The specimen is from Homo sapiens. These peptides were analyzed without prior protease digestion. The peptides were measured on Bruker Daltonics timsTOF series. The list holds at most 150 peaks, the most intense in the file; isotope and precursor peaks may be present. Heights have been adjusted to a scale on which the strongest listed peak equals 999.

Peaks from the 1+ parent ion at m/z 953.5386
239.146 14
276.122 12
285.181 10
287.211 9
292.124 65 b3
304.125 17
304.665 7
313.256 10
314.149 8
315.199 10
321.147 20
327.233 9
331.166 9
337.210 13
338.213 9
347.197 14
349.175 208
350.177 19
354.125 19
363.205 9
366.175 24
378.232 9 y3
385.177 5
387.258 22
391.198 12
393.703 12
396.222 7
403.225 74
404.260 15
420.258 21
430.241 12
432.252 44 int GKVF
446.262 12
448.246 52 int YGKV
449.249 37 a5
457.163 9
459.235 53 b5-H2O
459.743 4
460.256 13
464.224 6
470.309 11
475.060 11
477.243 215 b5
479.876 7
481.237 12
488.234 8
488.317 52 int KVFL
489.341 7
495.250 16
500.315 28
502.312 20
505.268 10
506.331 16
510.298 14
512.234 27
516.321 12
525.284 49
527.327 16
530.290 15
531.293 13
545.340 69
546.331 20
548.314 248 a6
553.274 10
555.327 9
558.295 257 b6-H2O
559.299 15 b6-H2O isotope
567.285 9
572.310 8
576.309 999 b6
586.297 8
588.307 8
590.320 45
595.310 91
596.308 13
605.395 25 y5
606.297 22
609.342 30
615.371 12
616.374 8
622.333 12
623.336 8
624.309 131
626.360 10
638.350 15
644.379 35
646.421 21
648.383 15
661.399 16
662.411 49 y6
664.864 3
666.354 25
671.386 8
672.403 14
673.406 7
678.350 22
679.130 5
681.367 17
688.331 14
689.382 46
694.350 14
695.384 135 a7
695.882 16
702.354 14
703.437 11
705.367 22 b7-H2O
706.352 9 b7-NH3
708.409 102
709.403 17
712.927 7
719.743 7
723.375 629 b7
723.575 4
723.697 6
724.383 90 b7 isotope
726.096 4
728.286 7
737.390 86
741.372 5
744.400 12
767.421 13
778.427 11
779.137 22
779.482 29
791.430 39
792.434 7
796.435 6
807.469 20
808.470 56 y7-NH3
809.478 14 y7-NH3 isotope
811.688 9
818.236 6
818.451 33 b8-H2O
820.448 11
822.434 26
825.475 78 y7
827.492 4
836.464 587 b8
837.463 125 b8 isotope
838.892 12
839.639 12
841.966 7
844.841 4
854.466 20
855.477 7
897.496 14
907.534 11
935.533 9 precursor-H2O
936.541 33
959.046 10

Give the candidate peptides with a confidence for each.
- GAYGKVFLV	0.95

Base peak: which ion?
m/z 576.309: b6, the first 6 residues (GAYGKV), charge 1+.

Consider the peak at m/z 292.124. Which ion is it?
The identity of the m/z 292.124 peak is b3: the first 3 residues (GAY), charge 1+.

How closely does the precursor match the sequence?
The calculated value is m/z 953.5455, and the resulting error is -7.2 ppm.